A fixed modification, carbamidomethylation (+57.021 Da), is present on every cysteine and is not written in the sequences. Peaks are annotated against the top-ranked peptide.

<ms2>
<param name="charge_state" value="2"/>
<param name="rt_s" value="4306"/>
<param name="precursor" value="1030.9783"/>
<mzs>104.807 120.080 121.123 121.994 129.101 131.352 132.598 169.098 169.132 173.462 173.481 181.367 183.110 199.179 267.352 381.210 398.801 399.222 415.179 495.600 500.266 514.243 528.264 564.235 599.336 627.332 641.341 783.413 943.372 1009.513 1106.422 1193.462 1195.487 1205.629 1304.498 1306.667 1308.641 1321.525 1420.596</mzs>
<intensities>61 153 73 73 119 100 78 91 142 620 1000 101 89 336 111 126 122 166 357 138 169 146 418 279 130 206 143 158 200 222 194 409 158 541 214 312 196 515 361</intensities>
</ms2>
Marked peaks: y5 564.235, y8 943.372, y9 1106.422, y10 1193.462, y11 1321.525, y12 1420.596, b4 399.222, b5 528.264, b6 641.341, y1-H2O 129.101, y11-NH3 1304.498, b4-H2O 381.210, a2 199.179, a5 500.266, IGDE internal 415.179
Leading candidate: IIGDELVQSYSYEGCEAK
Conf.: 90%
Formula: C89H137N21O33S | Theoretical neutral mass: 2059.9408 Da | Error: +0.6 ppm | Explained intensity: 44% | Cleavages seen: 8 of 17 | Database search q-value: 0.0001 | Precursor neutral mass: 2059.942 Da | Order not shown by the fragments: I1-D4, S11-E13, G14-K18

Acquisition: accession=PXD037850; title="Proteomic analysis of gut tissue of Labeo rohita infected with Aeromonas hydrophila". This one is from Labeo rohita. Sample conditions: material: intestine tissue; treatment: vehicle (PBS injection); time: 48 hours post infection. Proteins were digested with trypsin. Acquisition details: instrument Orbitrap Fusion, fragmentation HCD.